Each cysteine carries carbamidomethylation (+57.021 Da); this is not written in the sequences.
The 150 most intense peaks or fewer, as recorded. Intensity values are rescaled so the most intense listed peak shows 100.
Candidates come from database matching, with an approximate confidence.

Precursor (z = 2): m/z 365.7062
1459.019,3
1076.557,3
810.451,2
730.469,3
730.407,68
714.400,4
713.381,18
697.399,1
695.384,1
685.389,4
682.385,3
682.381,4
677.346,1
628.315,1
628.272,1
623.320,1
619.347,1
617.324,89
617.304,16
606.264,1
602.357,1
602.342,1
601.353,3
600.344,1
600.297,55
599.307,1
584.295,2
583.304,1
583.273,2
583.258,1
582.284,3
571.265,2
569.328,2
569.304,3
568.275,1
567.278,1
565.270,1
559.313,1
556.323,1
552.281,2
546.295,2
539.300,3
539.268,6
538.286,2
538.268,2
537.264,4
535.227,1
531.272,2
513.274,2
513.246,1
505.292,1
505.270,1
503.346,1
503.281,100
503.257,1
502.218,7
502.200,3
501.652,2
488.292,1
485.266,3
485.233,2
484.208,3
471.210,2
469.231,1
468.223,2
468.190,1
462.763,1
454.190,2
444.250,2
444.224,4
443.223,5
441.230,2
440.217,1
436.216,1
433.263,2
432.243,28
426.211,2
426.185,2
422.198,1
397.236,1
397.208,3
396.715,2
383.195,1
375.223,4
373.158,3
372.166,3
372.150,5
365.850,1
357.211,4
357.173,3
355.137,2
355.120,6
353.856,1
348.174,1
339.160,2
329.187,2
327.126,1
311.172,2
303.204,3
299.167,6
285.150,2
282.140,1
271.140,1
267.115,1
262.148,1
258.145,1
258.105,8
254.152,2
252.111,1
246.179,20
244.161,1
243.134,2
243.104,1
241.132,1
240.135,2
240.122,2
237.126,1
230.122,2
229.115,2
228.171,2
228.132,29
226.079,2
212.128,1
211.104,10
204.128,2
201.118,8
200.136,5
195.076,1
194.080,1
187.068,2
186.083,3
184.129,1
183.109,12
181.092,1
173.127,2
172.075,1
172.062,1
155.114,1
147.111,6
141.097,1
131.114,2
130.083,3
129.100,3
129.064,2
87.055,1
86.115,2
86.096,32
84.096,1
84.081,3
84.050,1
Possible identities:
#1 LNAGEVK - secure
Monoisotopic mass: 729.4021 Da; Mass error: -5.8 ppm; Bonds covered: 6 of 6; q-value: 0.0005; Source protein: Probable dihydroorotase-like protein (pyrC', O25045); Residues: 318-324; Taxon: Helicobacter pylori; Observed mass: 729.398 Da; Residues the ladder does not order: none
Annotation: 147.111 y1+, 246.179 y2+, 375.223 y3+, 432.243 y4+, 503.281 y5+, 617.324 y6+, 228.132 b2+, 299.167 b3+, 485.233 b5+, 584.295 b6+, 129.100 y1-H2O+, 130.083 y1-NH3+, 228.171 y2-H2O+, 357.211 y3-H2O+, 485.266 y5-H2O+, 243.134 y5-H2O++, 599.307 y6-H2O+, 600.297 y6-NH3+, 211.104 b2-NH3+, 282.140 b3-NH3+, 339.160 b4-NH3+, 567.278 b6-NH3+, 200.136 a2+, 730.407 precursor+, 129.064 int. AG, 187.068 int. GE, 229.115 int. EV, 258.105 int. AGE, 357.173 int. AGEV, 372.150 int. NAGE, 84.081 K-NH3 immonium, 86.096 L/I immonium, 87.055 N immonium

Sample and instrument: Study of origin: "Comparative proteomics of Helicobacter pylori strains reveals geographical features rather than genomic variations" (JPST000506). The study profiles the whole proteomes of 7 Helicobacter pylori strains by LC-MS/MS. It searches the data against a non-redundant tryptic peptide database built from 52 sequenced H. pylori genomes, so that strains without a sequenced genome can also be analysed. Strains are clustered by proteome profile and compared with genome-based clustering, and phosphorylation sites are identified. The sample: organism: Helicobacter pylori. The proteins had been digested by trypsin.